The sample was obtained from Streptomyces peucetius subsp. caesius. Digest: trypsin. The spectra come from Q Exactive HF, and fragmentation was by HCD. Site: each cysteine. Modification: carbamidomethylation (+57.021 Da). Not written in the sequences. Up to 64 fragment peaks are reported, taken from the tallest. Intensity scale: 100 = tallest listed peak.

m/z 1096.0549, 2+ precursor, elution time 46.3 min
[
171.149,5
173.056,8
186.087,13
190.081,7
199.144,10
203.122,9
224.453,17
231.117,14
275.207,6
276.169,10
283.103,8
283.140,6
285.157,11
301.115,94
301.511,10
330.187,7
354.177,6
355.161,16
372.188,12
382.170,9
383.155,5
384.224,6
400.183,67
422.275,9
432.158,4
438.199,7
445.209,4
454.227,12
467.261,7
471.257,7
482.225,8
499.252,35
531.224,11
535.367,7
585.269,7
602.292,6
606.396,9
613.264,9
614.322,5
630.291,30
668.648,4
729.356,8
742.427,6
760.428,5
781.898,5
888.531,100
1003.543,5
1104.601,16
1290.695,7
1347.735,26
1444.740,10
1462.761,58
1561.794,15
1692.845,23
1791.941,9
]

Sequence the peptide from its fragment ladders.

Since the precursor at m/z 1096.0549 has charge 2+, its neutral mass is 2190.095 Da.

The y ladder begins at 19.018 (water plus a proton) and is read from the C-terminus:
y2 275.207: +256.189 = a gap consistent with K + K
y3 422.275: +147.068 = F
y4 535.367: +113.092 = L/I
y5 606.396: +71.029 = A
y? 888.531: +282.135 = a stretch of undetermined residues
y? 1003.543: +115.012 = D
y? 1104.601: +101.058 = T
y? 1290.695: +186.094 = maybe W, or S + V; order not shown
y? 1347.735: +57.040 = G
y? 1462.761: +115.026 = a gap consistent with D
y? 1791.941: +329.180 = a stretch of undetermined residues
From: last y ion; to: whole peptide (MH+); difference: 399.16 = a stretch of undetermined residues

From the N-terminus, the b series, with one proton (1.007) as its origin:
b2 173.056: +172.049 = maybe D + G; order not shown
b3 301.115: +128.059 = Q
b4 400.183: +99.068 = V
b5 499.252: +99.069 = V
b6 630.291: +131.039 = M
b7 729.356: +99.065 = V

Putting the steps together: [172.049]QVVMV[115.026]G[186.094]TD[282.135]ALF[256.189]. This is not a full sequence. L is written for L/I.

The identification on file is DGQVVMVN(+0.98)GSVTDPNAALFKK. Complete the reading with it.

172.049 Da is DG, whose residues add up to 172.048.
115.026 Da is N(+0.98), whose residues add up to 115.027.
186.094 Da is SV, whose residues add up to 186.100.
282.135 Da is PNA, whose residues add up to 282.133.
256.189 Da is KK, whose residues add up to 256.190.
Calculated mass 2190.099 Da; observed 2190.095 Da.

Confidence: firm
Assigned peaks:
m/z 888.531: y8
m/z 301.115: b3
m/z 400.183: b4
m/z 1462.761: y14
m/z 499.252: b5
m/z 630.291: b6
m/z 1347.735: y13
m/z 1692.845: y16
m/z 1104.601: y10
m/z 1561.794: y15
m/z 231.117: int. VM
m/z 186.087: int. GQ
m/z 372.188: a4
m/z 285.157: int. GQV
m/z 1444.740: y14-H2O
m/z 199.144: int. VV
m/z 276.169: int. FK
m/z 1791.941: y17
m/z 606.396: y5
m/z 203.122: int. VM-CO
m/z 382.170: b4-H2O
m/z 422.275: y3
m/z 613.264: b6-NH3
m/z 482.225: b5-NH3
m/z 729.356: b7
m/z 283.103: b3-H2O
m/z 173.056: b2
m/z 330.187: int. VVM
m/z 535.367: y4
m/z 467.261: int. PNAAL
m/z 1290.695: y12
m/z 471.257: a5
m/z 283.140: int. PNA
m/z 275.207: y2
m/z 354.177: int. PNAA
m/z 384.224: int. GQVV
m/z 602.292: a6
m/z 383.155: b4-NH3
m/z 171.149: int. VV-CO
m/z 1003.543: y9
m/z 445.209: int. VMVN(+0.98)